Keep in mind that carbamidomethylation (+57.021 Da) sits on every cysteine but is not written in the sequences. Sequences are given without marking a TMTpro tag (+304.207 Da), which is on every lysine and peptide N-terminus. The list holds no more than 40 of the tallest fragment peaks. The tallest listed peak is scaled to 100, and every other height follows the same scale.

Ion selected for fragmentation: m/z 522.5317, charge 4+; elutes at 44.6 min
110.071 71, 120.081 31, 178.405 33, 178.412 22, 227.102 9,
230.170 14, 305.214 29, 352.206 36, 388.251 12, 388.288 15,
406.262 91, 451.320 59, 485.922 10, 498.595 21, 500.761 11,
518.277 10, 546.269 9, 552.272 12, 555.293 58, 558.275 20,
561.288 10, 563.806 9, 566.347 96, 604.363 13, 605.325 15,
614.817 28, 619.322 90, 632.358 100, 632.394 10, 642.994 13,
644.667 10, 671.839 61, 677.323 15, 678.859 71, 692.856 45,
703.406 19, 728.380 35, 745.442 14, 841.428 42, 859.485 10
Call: TPELNLDQFHDK, carrying a sodium ion in place of a proton (+21.982 Da) at an undetermined site
Estimated confidence: 90%
From protein: Calnexin (CANX, P27824) | Residues: 171-182 | Precursor neutral mass: 2086.098 Da
Peaks accounted for:
| m/z | ion |
|---|---|
| 632.36 | b3 |
| 566.35 | y2 |
| 406.26 | b1 |
| 110.07 | imm. H |
| 671.84 | y8 2+ |
| 451.32 | y1 |
| 841.43 | y11 2+ |
| 352.21 | y3 2+ |
| 728.38 | y9 2+ |
| 120.08 | imm. F |
| 305.21 | intact tag |
| 614.82 | y7 2+ |
| 558.28 | y6 2+ |
| 703.41 | y3 |
| 745.44 | b4 |
| 604.36 | a3 |
| 561.29 | y11 3+ |
| 518.28 | precursor-NH3 4+ |
| 485.92 | y9 3+ |
| 859.49 | b5 |
| 227.10 | PE internal |

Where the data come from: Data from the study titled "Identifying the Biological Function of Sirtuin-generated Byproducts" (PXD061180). Species sampled: Homo sapiens. The sample: strain: HCT116; material: cell lysate; extract: soluble fraction after 48-58 °C heat gradient; multiplexed treatments: water control, O-acetyl-ADP-ribose, ADP-ribose, nicotinamide, NAD, AMP (1 mM each). For digestion, trypsin was used. Data were collected with HCD fragmentation on Orbitrap Fusion Lumos.